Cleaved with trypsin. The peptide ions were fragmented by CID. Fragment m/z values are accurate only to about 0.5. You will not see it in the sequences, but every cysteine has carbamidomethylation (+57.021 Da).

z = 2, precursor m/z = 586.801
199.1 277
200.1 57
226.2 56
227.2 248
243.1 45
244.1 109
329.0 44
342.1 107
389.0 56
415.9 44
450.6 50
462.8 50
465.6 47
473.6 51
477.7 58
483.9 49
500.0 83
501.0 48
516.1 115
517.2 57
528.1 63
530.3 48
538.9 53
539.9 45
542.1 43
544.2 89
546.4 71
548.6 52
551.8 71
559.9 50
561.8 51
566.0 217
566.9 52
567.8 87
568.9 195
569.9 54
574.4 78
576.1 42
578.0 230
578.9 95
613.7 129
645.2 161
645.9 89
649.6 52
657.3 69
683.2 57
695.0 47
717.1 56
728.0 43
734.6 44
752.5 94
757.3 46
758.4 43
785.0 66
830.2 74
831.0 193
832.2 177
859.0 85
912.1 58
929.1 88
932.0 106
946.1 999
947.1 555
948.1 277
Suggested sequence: IIDWENSAPK - 0.70; else ILDWENSAPK - 0.30
Mass alone cannot separate the I and L versions.
Observed mass: 1171.587 Da
Assigned peaks for the first candidate: 946.1 y8; 947.1 y8 M+1; 199.1 a2; 227.2 b2; 831.0 y7; 645.2 y6; 516.1 y5; 244.1 y2; 342.1 b3; 929.1 b8; 500.0 a4; 657.3 b5; 528.1 b4